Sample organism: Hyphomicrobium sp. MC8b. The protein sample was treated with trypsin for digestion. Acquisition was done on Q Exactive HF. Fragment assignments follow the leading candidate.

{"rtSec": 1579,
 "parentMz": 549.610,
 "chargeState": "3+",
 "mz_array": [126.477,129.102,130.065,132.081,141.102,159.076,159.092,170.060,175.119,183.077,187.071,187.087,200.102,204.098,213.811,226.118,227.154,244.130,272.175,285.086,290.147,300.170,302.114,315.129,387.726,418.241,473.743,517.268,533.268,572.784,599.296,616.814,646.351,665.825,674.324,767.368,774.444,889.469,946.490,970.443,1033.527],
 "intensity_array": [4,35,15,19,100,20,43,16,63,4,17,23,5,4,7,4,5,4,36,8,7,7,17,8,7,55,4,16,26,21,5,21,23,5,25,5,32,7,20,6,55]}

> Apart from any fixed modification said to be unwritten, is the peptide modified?
Modifications to report: none.

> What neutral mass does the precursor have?
It comes to 1645.808 Da, via (m/z − 1.00728) × 3.

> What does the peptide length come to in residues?
Peptide length = 14 residues.

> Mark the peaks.
159.076 → internal-DA-CO
159.092 → Imm-W
175.119 → y1+
187.071 → internal-DA
200.102 → internal-AQ
244.130 → internal-DK
272.175 → a2+
290.147 → y2+
300.170 → b2+
302.114 → internal-WD
315.129 → internal-DAQ
387.726 → y6++
418.241 → y3+
517.268 → y9++
533.268 → y4+
572.784 → y10-NH3++
616.814 → y11++
646.351 → y5+
674.324 → y12++
767.368 → y13++
774.444 → y6+
889.469 → y7+
946.490 → y8+
1033.527 → y9+

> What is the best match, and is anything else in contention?
LWDAQSGDKLDKDR - high